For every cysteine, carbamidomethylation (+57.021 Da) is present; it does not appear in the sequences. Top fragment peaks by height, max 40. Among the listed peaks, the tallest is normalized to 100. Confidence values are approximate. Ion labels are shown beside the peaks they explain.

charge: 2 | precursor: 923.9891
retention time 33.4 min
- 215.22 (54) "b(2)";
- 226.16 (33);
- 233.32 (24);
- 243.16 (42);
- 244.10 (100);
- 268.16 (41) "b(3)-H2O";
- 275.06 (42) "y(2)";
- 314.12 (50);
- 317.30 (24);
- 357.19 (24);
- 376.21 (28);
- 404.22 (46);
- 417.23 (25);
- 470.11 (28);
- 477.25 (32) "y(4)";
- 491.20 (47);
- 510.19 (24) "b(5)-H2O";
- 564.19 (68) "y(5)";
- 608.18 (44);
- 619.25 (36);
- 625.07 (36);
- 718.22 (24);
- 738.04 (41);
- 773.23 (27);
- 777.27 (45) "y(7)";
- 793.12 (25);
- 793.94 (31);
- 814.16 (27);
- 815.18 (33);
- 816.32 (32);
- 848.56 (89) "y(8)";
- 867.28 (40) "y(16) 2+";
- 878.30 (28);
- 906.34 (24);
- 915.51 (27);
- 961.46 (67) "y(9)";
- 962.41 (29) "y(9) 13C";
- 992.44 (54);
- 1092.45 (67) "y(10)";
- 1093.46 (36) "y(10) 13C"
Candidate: LTANQNLMIANVSSDKK (confident, 99%)
Chemical formula: C77H135N23O27S; Error: +1.0 ppm; Intensity explained: 40%; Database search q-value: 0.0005; Order taken from the database: A3-L7, N11-V12, S14-D15

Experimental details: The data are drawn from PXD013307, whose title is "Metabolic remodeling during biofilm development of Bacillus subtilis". The sample was taken from Bacillus subtilis subsp. subtilis NCIB 3610 = ATCC 6051 = DSM 10. Enzymatic digestion was performed using trypsin. Fragmentation mode: HCD. Fragment tolerance: 0.5 m/z.